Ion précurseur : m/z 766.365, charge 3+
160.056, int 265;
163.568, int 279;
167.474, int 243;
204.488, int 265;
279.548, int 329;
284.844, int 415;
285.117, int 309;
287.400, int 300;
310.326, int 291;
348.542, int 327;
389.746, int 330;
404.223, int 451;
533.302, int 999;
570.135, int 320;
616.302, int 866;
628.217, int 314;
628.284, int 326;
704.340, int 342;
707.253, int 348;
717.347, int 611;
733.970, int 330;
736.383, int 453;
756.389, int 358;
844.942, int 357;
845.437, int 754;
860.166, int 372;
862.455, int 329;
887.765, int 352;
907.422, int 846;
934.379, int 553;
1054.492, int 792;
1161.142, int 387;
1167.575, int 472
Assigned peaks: 285.117 (b3-H2O), 404.223 (y4), 616.302 (y6), 717.347 (y7), 907.422 (y8), 934.379 (b9), 1054.492 (y9), 1167.575 (y10)
Peptide call: NSTFSAPDNPVIFW(kyn)TPDTGAR
Posterior probability: 40%
Runners-up: none of these 60%
Observed mass: 2296.073 Da

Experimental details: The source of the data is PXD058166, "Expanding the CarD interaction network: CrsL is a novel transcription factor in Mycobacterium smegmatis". The sample material stems from Mycolicibacterium smegmatis. Experimental condition: material: cells; genotype: CarD-FLAG; treatment: anhydrotetracycline induction; dose: 1 ng/mL anhydrotetracycline; time: stationary phase (24 h); medium: Middlebrook 7H9 with 0.2% glycerol and 0.05% Tween 80; extract: anti-FLAG immunoprecipitation eluate. The protein sample was treated with trypsin for digestion. Acquisition details: instrument Orbitrap Fusion Lumos, fragmentation HCD.